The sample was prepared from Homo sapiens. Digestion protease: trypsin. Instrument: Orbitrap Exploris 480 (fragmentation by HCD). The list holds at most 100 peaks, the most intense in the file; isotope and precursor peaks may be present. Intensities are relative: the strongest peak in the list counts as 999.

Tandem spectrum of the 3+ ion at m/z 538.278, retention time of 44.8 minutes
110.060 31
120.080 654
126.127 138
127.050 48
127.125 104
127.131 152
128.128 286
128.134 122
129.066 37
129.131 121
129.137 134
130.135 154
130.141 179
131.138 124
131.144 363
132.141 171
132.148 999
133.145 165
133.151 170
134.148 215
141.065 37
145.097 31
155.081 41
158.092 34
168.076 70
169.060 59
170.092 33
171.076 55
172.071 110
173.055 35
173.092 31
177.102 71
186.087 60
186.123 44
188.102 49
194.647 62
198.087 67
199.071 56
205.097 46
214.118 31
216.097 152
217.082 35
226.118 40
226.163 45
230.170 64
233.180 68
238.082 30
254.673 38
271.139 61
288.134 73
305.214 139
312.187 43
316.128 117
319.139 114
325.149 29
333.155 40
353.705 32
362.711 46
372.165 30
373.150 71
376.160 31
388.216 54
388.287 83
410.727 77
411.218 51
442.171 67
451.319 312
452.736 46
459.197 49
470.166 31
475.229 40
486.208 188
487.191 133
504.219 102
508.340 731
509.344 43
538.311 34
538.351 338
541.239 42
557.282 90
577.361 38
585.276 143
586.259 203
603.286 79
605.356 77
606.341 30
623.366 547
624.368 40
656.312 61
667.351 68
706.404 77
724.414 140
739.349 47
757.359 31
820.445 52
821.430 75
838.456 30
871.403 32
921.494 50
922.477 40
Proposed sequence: QGFGNVATNTDGK(+304.21)
Confidence: 99%
Other candidates: nothing close
Modified residues: a TMTpro tag on K13
Calculated monoisotopic mass: 1611.8177 Da
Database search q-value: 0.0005
Protein match: Fibrinogen beta chain (FGB, P02675)
Location: 301-313
Measured neutral mass: 1611.812 Da
Labelled peaks: 120.080 = F immonium, 126.127 = reporter, 127.125 = reporter, 127.131 = reporter, 128.128 = reporter, 128.134 = reporter, 129.131 = reporter, 129.137 = reporter, 130.135 = reporter, 130.141 = reporter, 131.138 = reporter, 131.144 = reporter, 132.141 = reporter, 132.148 = reporter, 133.145 = reporter, 133.151 = reporter, 134.148 = reporter, 145.097 = AT-CO internal, 155.081 = AT-H2O internal, 158.092 = a2, 168.076 = b2-H2O, 169.060 = b2-NH3, 172.071 = GN internal, 173.055 = DG internal, 173.092 = AT internal, 177.102 = GF-CO internal, 186.087 = b2, 186.123 = NV-CO internal, 188.102 = TN-CO internal, 198.087 = TN-H2O internal, 199.071 = TD-H2O internal, 205.097 = GF internal, 214.118 = NV internal, 216.097 = TN internal, 217.082 = TD internal, 226.163 = y1^2+, 254.673 = y2^2+, 271.139 = GNV internal, 305.214 = intact tag, 312.187 = y3^2+, 316.128 = b3-NH3, 319.139 = FGN internal, 333.155 = b3, 353.705 = y4-H2O^2+, 362.711 = y4^2+, 372.165 = b4-H2O, 373.150 = b4-NH3, 376.160 = GFGN internal, 410.727 = y5-H2O^2+, 411.218 = y5-NH3^2+, 451.319 = y1, 486.208 = b5-H2O, 487.191 = b5-NH3, 504.219 = b5, 508.340 = y2, 509.344 = y2 M+1, 585.276 = b6-H2O, 586.259 = b6-NH3, 603.286 = b6, 605.356 = y3-H2O, 606.341 = y3-NH3, 623.366 = y3, 624.368 = y3 M+1, 656.312 = b7-H2O, 706.404 = y4-H2O, 724.414 = y4, 757.359 = b8-H2O, 820.445 = y5-H2O, 821.430 = y5-NH3, 838.456 = y5, 871.403 = b9-H2O, 921.494 = y6-H2O, 922.477 = y6-NH3